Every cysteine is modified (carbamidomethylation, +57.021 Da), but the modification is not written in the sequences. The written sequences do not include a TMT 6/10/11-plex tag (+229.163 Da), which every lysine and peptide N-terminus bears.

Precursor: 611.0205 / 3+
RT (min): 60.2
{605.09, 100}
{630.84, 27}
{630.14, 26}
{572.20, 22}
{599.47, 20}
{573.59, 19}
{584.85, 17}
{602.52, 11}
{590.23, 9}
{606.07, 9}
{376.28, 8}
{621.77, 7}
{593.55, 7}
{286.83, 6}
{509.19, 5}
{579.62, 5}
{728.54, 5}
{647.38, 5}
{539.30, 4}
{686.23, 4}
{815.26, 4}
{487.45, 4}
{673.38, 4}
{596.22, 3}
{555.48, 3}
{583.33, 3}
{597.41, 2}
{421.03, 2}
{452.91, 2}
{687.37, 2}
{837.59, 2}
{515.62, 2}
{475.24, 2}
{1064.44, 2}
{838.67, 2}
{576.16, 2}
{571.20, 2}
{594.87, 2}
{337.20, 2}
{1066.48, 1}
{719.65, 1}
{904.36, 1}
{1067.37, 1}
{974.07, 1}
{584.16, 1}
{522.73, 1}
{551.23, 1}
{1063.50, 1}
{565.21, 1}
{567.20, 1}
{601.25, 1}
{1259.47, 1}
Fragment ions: 376.28 = y1; 572.20 = y3; 286.83 = y3^2; 673.38 = y4; 487.45 = b7^2; 579.62 = b9^2; 630.14 = b10^2; 728.54 = b12^2; 686.23 = y11-H2O^2; 605.09 = p-H2O^3
Candidates, best first:
1. VLSNSGWGQTPVK [99%]
Mods: only the fixed ones
Molecular formula: C77[13C]8H137N19[15N]2O23
Calculated mass: 1830.0405 Da
Precursor error: -0.5 ppm
Explained intensity: 49%
Protein: Trinucleotide repeat-containing gene 6C protein (Tnrc6c, Q3UHC0)
Species: Mus musculus
Precursor neutral mass: 1830.040 Da

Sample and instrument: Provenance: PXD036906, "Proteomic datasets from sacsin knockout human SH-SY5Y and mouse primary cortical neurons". The sample was taken from Mus musculus. Cleaved with trypsin. Peptides were fragmented with CID. Fragment tolerance: 0.5 m/z.